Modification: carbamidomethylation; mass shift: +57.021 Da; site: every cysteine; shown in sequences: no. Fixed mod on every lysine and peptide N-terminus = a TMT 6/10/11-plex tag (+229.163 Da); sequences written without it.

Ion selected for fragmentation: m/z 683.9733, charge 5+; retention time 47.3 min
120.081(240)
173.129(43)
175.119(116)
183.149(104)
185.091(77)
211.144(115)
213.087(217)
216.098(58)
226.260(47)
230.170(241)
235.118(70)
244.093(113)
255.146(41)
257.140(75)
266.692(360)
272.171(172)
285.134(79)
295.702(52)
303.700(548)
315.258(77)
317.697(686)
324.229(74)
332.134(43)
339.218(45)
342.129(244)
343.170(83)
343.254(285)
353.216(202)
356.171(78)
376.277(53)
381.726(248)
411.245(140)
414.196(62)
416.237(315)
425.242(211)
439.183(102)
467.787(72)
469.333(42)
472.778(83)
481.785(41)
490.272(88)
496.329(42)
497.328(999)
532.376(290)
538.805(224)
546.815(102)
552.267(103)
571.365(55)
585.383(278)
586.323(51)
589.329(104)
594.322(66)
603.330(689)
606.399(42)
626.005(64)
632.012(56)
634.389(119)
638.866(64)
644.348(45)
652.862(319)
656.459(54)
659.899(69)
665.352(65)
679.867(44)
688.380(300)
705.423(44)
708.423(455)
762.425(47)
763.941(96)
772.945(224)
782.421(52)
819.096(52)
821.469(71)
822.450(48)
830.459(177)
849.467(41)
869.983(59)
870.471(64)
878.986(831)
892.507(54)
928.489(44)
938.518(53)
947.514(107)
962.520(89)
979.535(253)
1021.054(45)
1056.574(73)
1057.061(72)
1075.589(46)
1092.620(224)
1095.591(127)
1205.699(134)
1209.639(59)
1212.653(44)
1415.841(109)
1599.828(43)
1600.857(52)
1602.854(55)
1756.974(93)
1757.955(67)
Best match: LPGHAGSINEVAFHPDEPIIISASSDKR (0.99)
Mods: only the fixed ones; Theoretical neutral mass: 3414.8301 Da; Mass error: -0.0 ppm; Matched intensity: 72%; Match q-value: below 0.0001; Source protein: U5 small nuclear ribonucleoprotein 40 kDa protein (SNRNP40, Q96DI7); Neutral mass: 3414.830 Da
Interpreted peaks: 120.081: immonium F | 175.119: y1 | 183.149: int. PI-CO | 185.091: int. PD-CO | 211.144: int. PI | 213.087: int. PD | 216.098: int. AGS | 230.170: tag ion | 235.118: int. HP | 244.093: int. NE | 257.140: int. FH-CO | 266.692: y2++ | 285.134: int. FH | 315.258: a1 | 317.697: b4++ | 324.229: int. PII | 342.129: int. PDE | 343.254: b1 | 353.216: b5++ | 356.171: int. AFH | 381.726: b6++ | 414.196: int. NEVA | 416.237: b7-H2O++ | 425.242: b7++ | 439.183: int. PDEP | 469.333: a3 | 472.778: b8-H2O++ | 481.785: b8++ | 490.272: y7++ | 497.328: b3 | 532.376: y2 | 538.805: b9++ | 546.815: y8++ | 552.267: int. PDEPI | 594.322: b10-H2O++ | 603.330: b10++ | 632.012: y15+++ | 634.389: b4 | 644.348: b11-NH3++ | 652.862: b11++ | 659.899: y10++ | 665.352: int. PDEPII | 679.867: b12-NH3++ | 688.380: b12++ | 705.423: b5 | 708.423: y11++ | 763.941: y12-H2O++ | 772.945: y12++ | 821.469: y5 | 869.983: y14-H2O++ | 892.507: y6 | 938.518: y15-H2O++ | 947.514: y15++ | 979.535: y7 | 1021.054: y16++ | 1056.574: y17++ | 1075.589: y8-NH3 | 1092.620: y8 | 1205.699: y9 | 1415.841: y11 | 1756.974: y14

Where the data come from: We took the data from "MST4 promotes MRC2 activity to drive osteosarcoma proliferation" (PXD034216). Organism of origin: Homo sapiens. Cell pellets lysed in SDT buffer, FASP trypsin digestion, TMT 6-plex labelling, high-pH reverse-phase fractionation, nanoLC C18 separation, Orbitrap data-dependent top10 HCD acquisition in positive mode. Experimental condition: strain: SaOS-2; material: osteosarcoma cells; tmt mix: MST4 overexpression and empty vector control, three replicates each. The digestion used trypsin. Data were collected with HCD fragmentation on Orbitrap Fusion.